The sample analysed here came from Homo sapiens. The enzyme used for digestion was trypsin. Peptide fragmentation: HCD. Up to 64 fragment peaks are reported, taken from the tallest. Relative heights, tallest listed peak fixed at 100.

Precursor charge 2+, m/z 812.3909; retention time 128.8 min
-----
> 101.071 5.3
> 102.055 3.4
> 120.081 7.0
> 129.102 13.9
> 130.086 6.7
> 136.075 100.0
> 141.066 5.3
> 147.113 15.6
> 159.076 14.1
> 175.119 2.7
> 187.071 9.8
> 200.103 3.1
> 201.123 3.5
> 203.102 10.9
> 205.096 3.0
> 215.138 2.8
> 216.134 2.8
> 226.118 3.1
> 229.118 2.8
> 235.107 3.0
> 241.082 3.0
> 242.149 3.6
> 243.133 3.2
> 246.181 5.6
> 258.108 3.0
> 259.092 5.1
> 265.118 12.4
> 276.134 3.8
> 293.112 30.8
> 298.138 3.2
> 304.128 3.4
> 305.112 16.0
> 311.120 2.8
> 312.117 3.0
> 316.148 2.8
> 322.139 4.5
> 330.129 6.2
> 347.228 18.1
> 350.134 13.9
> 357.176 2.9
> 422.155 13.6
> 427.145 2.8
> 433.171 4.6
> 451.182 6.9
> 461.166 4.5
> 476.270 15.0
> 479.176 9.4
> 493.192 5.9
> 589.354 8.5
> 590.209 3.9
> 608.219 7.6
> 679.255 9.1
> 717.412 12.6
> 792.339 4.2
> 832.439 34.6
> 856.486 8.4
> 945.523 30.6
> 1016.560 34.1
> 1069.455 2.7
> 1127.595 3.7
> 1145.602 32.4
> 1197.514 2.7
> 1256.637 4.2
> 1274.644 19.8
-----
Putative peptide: N(+0.98)AYEEALDQLETVK (0.99)
Modifications: deamidation on N1 | Precursor error: -0.2 ppm | Explained intensity: 85% | Stretches of unproven order: N1-A2
Peak annotations: 101.071 = Q immonium; 102.055 = E immonium; 129.102 = y1-H2O; 130.086 = y1-NH3; 136.075 = Y immonium; 147.113 = y1; 159.076 = a2; 187.071 = b2; 201.123 = internal TV; 215.138 = internal LE-CO; 229.118 = internal LD; 235.107 = internal AY; 241.082 = internal EE-H2O; 242.149 = internal QL; 243.133 = internal LE; 246.181 = y2; 259.092 = internal EE; 265.118 = internal YE-CO; 293.112 = internal YE; 312.117 = internal EEA-H2O; 322.139 = a3; 330.129 = internal EEA; 347.228 = y3; 350.134 = b3; 357.176 = internal LDQ; 422.155 = internal YEE; 451.182 = a4; 461.166 = b4-H2O; 476.270 = y4; 479.176 = b4; 493.192 = internal AYEE; 589.354 = y5; 590.209 = b5-H2O; 608.219 = b5; 679.255 = b6; 717.412 = y6; 792.339 = b7; 832.439 = y7; 945.523 = y8; 1016.560 = y9; 1127.595 = y10-H2O; 1145.602 = y10; 1256.637 = y11-H2O; 1274.644 = y11